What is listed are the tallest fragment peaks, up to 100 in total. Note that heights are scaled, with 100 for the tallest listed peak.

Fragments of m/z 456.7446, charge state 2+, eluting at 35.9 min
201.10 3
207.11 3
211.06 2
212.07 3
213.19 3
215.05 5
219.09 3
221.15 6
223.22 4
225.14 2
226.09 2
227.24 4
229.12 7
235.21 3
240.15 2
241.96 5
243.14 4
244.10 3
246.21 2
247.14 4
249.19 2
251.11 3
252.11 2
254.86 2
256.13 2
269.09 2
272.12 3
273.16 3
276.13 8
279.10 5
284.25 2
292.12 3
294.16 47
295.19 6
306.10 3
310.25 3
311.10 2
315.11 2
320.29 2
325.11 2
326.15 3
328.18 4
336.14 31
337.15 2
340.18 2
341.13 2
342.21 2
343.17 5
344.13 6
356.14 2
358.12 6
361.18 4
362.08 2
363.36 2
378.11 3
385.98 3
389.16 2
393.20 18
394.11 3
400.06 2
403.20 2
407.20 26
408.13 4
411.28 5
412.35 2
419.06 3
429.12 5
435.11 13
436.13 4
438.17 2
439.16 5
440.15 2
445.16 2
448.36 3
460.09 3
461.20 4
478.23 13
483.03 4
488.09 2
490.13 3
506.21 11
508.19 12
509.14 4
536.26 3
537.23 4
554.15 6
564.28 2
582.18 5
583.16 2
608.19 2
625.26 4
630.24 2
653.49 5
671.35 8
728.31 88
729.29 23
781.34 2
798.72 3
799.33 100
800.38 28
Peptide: IAGYDVFK
Probability correct: 0.99
PTMs: none | Formula: C44H65N9O12 | Calculated monoisotopic mass: 911.4753 Da | Error: -0.7 ppm | Bond coverage: 6 of 7 | Precursor neutral mass: 911.475 Da | Order not shown by the fragments: F7-K8
Matched peaks:
276.13 → y2-H2O
294.16 → y2
336.14 → y5++
393.20 → y3
394.11 → y3 iso1
508.19 → y4
509.14 → y4 iso1
671.35 → y5
728.31 → y6
729.29 → y6 iso1
781.34 → y7-H2O
799.33 → y7
800.38 → y7 iso1

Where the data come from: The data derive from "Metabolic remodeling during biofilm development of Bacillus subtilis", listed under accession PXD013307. The sample material stems from Bacillus subtilis subsp. subtilis NCIB 3610 = ATCC 6051 = DSM 10. The sample: strain: NCIB 3610; material: pellicle biofilm cells; time: 28 h. Digestion protease: trypsin. The peptide ions were fragmented by HCD. Fragment m/z values are accurate only to about 0.5.